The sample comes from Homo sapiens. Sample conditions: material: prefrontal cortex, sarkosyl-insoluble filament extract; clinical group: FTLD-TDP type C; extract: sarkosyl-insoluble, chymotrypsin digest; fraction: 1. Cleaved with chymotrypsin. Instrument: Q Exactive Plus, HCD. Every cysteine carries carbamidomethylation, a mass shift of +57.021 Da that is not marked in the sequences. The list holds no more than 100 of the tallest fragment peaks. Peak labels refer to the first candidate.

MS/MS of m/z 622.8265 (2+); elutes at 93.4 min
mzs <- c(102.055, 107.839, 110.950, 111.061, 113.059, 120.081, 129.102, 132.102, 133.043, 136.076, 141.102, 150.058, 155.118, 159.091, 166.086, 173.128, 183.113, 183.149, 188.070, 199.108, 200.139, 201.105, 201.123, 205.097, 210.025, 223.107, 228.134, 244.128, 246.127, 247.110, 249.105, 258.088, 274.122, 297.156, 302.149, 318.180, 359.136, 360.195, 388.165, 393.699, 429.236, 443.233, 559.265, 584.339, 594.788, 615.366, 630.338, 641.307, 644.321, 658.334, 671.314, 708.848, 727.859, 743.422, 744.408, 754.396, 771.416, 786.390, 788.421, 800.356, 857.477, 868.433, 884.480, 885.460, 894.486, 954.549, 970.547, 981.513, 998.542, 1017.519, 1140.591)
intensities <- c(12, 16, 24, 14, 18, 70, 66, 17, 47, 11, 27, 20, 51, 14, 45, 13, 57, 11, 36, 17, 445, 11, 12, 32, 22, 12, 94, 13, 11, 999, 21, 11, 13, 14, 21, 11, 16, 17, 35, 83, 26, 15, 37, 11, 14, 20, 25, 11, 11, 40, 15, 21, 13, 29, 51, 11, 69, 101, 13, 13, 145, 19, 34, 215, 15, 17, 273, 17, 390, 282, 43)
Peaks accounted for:
247.110	y2
200.139	a2
998.542	b8
1017.519	y8
970.547	a8
885.460	b7
786.390	b6
228.134	b2
393.699	b6++
744.408	y6
133.043	immonium C(cam)
559.265	int(CLER)
388.165	b3
150.058	y1
615.366	y5
868.433	b7-NH3
981.513	b8-NH3
360.195	y3
443.233	b7++
274.122	int(IC)
102.055	immonium E
246.127	int(IC-CO)
Peptide call: NICLERVIPM
How sure: 0.99
PTMs: only the fixed ones; Molecular formula: C53H93N15O15S2; Calculated mass: 1243.6417 Da; Mass error: -2.6 ppm; Explained intensity: 71%; Bond coverage: 8 of 9; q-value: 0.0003; Source protein: Rabphilin-3A (RPH3A, Q9Y2J0); Species: Homo sapiens; Observed mass: 1243.638 Da; Peptide ends: one end was not made by the enzyme